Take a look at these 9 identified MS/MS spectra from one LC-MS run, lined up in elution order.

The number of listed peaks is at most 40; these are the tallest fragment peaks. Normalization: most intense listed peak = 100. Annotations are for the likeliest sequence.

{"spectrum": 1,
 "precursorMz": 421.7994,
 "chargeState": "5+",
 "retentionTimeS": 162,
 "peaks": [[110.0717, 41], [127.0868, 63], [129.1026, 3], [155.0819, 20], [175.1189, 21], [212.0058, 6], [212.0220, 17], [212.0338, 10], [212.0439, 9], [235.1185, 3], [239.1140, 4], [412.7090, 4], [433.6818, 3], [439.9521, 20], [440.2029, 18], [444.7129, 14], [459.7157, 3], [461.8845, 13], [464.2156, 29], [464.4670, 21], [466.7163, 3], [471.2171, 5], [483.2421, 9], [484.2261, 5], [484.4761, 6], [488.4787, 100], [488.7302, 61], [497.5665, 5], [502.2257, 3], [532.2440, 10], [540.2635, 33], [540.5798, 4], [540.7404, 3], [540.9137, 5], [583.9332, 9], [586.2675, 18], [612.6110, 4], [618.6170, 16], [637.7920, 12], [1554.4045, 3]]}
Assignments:
- 110.0717: imm H
- 127.0868: a2
- 155.0819: b2
- 175.1189: y1
- 235.1185: internal PH
- 444.7129: y10++
- 483.2421: y5
- 497.5665: y15+++
- 502.2257: y11++
- 540.2635: y6
- 540.5798: y16+++
- 540.9137: y16+++ isotope
- 586.2675: y17+++
- 618.6170: y18+++
- 637.7920: b12++
Proposed peptide: GPPPHEHRGHDGPGHGGGGHR
Estimated probability: 0.99
Other possibilities: -

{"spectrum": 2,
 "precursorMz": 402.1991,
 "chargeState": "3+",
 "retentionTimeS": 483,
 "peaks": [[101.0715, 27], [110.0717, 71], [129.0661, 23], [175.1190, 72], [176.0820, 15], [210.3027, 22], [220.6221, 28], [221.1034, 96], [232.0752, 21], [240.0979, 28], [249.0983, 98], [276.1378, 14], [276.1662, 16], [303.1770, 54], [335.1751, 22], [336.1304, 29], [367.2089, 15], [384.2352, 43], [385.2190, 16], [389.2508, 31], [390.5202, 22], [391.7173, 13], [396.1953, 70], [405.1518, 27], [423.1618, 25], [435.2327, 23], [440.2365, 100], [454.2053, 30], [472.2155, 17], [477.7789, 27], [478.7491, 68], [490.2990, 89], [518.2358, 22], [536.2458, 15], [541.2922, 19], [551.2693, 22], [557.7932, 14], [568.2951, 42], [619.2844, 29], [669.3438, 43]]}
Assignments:
- 101.0715: imm Q
- 110.0717: imm H
- 175.1190: y1
- 220.6221: y3++
- 221.1034: a2
- 249.0983: b2
- 276.1378: y4-NH3++
- 303.1770: y2
- 335.1751: y5++
- 336.1304: b3
- 391.7173: y6++
- 396.1953: precursor-H2O+++
- 405.1518: b4-H2O
- 423.1618: b4
- 435.2327: y7++
- 440.2365: y3
- 478.7491: y8++
- 518.2358: b5-H2O
- 536.2458: b5
- 551.2693: y4-NH3
- 568.2951: y4
- 619.2844: b6-H2O
- 669.3438: y5
Proposed peptide: [Gln->pyro-Glu]-QHSSLTQHQR
Estimated probability: 0.99
Other possibilities: -

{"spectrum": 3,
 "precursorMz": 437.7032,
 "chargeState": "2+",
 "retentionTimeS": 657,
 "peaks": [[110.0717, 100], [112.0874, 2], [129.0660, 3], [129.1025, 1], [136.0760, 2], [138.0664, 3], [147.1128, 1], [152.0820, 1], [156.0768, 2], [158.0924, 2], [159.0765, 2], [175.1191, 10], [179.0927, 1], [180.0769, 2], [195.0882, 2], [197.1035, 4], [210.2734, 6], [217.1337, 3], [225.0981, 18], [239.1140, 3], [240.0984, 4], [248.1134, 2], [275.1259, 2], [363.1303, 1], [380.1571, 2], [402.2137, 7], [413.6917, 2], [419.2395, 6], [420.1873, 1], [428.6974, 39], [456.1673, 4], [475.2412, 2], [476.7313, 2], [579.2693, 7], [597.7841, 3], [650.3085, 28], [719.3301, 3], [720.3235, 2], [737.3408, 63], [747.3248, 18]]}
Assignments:
- 110.0717: imm H
- 112.0874: imm R-NH3
- 158.0924: y1-NH3
- 159.0765: internal SA
- 175.1191: y1
- 197.1035: a2
- 225.0981: b2
- 402.2137: y3-NH3
- 419.2395: y3
- 428.6974: precursor-H2O++
- 456.1673: b4
- 579.2693: y4
- 650.3085: y5
- 719.3301: y6-H2O
- 737.3408: y6
Proposed peptide: HSAC[Carbamidomethyl]PFR
Estimated probability: 0.99
Other possibilities: -

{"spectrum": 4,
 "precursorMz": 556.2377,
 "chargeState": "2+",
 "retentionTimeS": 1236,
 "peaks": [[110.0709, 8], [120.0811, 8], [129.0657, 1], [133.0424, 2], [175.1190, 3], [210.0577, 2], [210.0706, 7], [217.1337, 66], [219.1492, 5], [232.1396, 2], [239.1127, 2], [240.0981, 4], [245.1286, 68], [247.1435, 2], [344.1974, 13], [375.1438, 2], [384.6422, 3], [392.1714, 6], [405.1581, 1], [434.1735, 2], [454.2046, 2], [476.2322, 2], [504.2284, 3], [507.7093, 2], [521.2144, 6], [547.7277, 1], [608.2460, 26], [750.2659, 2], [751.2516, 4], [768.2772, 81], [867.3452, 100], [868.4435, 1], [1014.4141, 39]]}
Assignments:
- 120.0811: imm F
- 133.0424: imm C(cam)
- 175.1190: y1
- 217.1337: a2
- 219.1492: internal FV-CO
- 232.1396: y2
- 245.1286: b2
- 247.1435: internal FV
- 344.1974: b3
- 375.1438: y3-NH3
- 384.6422: y6++
- 392.1714: y3
- 434.1735: y7++
- 476.2322: a4
- 504.2284: b4
- 507.7093: y8++
- 521.2144: y4
- 547.7277: precursor-NH3++
- 608.2460: y5
- 750.2659: y6-H2O
- 751.2516: y6-NH3
- 768.2772: y6
- 867.3452: y7
- 1014.4141: y8
Proposed peptide: PFVC[Carbamidomethyl]SEC[Carbamidomethyl]GR
Estimated probability: 0.99
Other possibilities: -

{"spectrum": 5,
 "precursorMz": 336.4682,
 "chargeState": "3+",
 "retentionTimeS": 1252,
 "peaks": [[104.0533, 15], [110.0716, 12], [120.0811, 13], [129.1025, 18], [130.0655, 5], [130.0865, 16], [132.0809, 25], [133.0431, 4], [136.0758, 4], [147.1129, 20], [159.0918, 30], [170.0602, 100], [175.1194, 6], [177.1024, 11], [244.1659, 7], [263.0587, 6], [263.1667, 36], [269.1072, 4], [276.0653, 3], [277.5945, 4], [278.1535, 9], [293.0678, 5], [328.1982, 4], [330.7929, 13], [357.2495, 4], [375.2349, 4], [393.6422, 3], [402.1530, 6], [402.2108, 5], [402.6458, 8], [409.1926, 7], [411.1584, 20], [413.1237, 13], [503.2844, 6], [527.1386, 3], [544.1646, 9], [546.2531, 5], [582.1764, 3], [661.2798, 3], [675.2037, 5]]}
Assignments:
- 104.0533: imm M
- 110.0716: imm H
- 129.1025: y1-H2O
- 130.0865: y1-NH3
- 133.0431: imm C(cam)
- 147.1129: y1
- 159.0918: imm W
- 278.1535: y2
- 330.7929: precursor-NH3+++
- 402.1530: y6-H2O++
- 402.6458: y6-NH3++
- 409.1926: y3
- 411.1584: y6++
- 413.1237: internal C[Carbamidomethyl]DH
- 544.1646: internal C[Carbamidomethyl]DHM
- 546.2531: y4
- 661.2798: y5
Proposed peptide: WC[Carbamidomethyl]DHMMK
Estimated probability: 0.99
Other possibilities: -

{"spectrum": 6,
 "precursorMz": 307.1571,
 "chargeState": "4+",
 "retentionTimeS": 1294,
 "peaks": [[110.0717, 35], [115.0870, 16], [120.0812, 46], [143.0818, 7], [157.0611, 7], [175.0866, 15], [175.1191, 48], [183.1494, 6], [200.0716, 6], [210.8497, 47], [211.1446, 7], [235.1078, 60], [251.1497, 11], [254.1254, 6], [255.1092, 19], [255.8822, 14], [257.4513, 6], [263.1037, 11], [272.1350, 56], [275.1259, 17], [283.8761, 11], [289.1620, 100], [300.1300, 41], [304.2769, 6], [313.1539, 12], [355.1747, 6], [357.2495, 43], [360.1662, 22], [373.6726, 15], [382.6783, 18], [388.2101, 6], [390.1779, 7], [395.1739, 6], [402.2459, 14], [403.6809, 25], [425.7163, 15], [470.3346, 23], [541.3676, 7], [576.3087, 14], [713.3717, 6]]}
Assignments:
- 110.0717: imm H
- 120.0812: imm F
- 175.1191: y1
- 235.1078: a2
- 251.1497: internal IH
- 263.1037: b2
- 272.1350: y2-NH3
- 275.1259: internal HH
- 289.1620: y2
- 313.1539: b8+++
- 360.1662: b6-H2O++
- 388.2101: internal IHH
- 402.2459: y3
- 403.6809: b7-H2O++
- 425.7163: y7++
- 576.3087: y5
- 713.3717: y6
Proposed peptide: DFIHHSSLNR
Estimated probability: 0.99
Other possibilities: -

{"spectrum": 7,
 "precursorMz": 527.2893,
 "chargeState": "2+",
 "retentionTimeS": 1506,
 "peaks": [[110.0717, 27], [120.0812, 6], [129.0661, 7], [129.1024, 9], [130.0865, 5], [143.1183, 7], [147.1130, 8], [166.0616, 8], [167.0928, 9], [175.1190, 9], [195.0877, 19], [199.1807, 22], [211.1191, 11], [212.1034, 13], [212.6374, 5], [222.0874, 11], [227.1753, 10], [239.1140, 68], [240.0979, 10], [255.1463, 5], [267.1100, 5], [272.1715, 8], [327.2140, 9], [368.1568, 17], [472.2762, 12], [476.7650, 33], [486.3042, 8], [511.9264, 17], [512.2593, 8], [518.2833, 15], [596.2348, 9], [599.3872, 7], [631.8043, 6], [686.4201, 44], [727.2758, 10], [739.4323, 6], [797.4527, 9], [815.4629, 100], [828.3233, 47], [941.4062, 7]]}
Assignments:
- 110.0717: imm H
- 175.1190: y1
- 211.1191: a2
- 239.1140: b2
- 255.1463: y2-NH3
- 267.1100: internal HE
- 272.1715: y2
- 368.1568: b3
- 476.7650: y8++
- 486.3042: y4
- 518.2833: precursor-H2O++
- 599.3872: y5
- 686.4201: y6
- 797.4527: y7-H2O
- 815.4629: y7
Proposed peptide: THESLTLPR
Estimated probability: 0.99
Other possibilities: -

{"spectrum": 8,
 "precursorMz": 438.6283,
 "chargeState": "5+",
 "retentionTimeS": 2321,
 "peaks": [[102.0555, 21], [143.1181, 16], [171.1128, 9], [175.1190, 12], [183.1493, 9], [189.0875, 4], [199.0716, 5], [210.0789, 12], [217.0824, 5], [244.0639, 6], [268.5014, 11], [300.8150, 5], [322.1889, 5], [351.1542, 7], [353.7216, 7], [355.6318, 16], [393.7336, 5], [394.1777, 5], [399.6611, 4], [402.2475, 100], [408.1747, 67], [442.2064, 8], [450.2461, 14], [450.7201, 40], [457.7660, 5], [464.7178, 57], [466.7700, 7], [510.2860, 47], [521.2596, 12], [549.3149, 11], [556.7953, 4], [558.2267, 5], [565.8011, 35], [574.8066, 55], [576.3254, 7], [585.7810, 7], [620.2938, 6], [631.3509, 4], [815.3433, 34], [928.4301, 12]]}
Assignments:
- 102.0555: imm E
- 175.1190: y1
- 189.0875: internal ES-CO
- 199.0716: internal ES-H2O
- 217.0824: internal ES
- 268.5014: y6+++
- 351.1542: b5++
- 353.7216: y5++
- 393.7336: y6-NH3++
- 399.6611: b6-NH3++
- 402.2475: y6++
- 408.1747: b6++
- 457.7660: y7-H2O++
- 464.7178: b7++
- 466.7700: y7++
- 510.2860: y8++
- 521.2596: b8++
- 565.8011: y9-H2O++
- 574.8066: y9++
- 576.3254: y4-NH3
- 585.7810: b9++
- 631.3509: y10++
- 815.3433: b6
- 928.4301: b7
Proposed peptide: YRHDENILESEPIVYRR
Estimated probability: 0.99
Other possibilities: -

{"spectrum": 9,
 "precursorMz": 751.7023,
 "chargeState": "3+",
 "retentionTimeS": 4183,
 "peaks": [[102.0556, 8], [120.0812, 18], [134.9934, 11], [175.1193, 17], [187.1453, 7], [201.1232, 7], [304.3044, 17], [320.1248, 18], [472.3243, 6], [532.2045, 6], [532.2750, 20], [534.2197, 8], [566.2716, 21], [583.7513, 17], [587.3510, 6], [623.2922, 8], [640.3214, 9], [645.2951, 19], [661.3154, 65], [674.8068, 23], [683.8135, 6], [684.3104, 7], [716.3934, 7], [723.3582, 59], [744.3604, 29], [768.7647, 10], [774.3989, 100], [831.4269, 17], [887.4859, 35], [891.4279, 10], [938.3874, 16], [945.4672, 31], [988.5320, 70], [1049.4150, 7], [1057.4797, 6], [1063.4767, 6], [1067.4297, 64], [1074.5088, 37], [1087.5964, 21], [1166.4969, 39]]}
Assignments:
- 102.0556: a1
- 175.1193: y1
- 201.1232: internal VT
- 532.2750: y4
- 534.2197: b9++
- 583.7513: b10++
- 661.3154: y5
- 674.8068: b12-H2O++
- 683.8135: b12++
- 684.3104: b12++ isotope
- 774.3989: y6
- 887.4859: y7
- 938.3874: b8
- 988.5320: y8
- 1049.4150: b9-H2O
- 1067.4297: b9
- 1087.5964: y9
- 1166.4969: b10
Proposed peptide: EHQLEN[Deamidated]GEEVVTLLEDLER
Estimated probability: 0.90
Other possibilities: EHQ[Deamidated]LENGEEVVTLLEDLER (confidence 0.10)
These differ only in where the modification sits.

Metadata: Species of origin: Homo sapiens. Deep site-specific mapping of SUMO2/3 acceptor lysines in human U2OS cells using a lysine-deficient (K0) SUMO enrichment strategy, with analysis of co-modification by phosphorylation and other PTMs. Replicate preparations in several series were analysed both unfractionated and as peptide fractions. Digestion protease: trypsin. Precursor fragmentation: HCD.